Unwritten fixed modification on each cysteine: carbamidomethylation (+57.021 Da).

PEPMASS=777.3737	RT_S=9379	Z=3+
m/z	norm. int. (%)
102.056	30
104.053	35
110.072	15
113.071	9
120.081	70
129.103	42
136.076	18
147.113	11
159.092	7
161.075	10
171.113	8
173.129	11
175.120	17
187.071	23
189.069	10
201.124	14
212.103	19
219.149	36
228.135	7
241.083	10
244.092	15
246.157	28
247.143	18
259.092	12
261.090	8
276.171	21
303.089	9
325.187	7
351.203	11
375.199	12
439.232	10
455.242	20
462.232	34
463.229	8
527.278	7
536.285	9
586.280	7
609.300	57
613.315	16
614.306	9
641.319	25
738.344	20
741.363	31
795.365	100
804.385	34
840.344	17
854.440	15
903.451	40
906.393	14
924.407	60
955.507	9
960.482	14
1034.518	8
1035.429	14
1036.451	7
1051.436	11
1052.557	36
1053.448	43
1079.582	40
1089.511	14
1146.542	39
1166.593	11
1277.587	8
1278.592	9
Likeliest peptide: FVEDSFDPNINPTIGASFMTK
Assignment confidence: very likely, 90%
PTMs: none; Chemical formula: C105H156N24O34S; Calculated mass: 2329.0936 Da; Mass error: +2.4 ppm; Explained intensity: 30%; Bond coverage: 9 of 20; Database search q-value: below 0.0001; Protein: Ras-related protein Rab-22A (RAB22A, Q9UL26); Residues: 25-45; Protein's organism: Homo sapiens
Assigned peaks:
y1: 147.11
y7: 741.36
y8: 854.44
y9: 955.51
y10: 1052.56
y11: 1166.59
b2: 247.14
b7: 840.34
b9: 1051.44
y1-H2O: 129.10
y10-H2O: 1034.52
a2: 219.15
int. PNI: 325.19
int. PNIN: 439.23
int. PNINP: 536.29
imm(E): 102.06
imm(M): 104.05
imm(F): 120.08
Probable co-eluting peptide: AFVHWYVGEGMEEGEFSEAR/3 at m/z 777.35, with y1 175.12, y2 246.16, y3 375.20, b4 455.24, y4 462.23, y5 609.30, b5 641.32, y6 738.34, y7 795.37, b6 804.39, b7 903.45, y8 924.41, b8 960.48, y9 1053.45, b10 1146.54, b11 1277.59

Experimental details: The sample derives from Homo sapiens. Tissue lysed in 5% SDS, S-Trap digestion with trypsin, nanoUPLC C18 (T3 HSS) 150 min gradient, Q Exactive HFX, data-dependent acquisition Top20. Conditions of this sample: material: brain tissue; clinical group: idiopathic Parkinson's disease. The peptides result from digestion with trypsin. Fragmentation: HCD.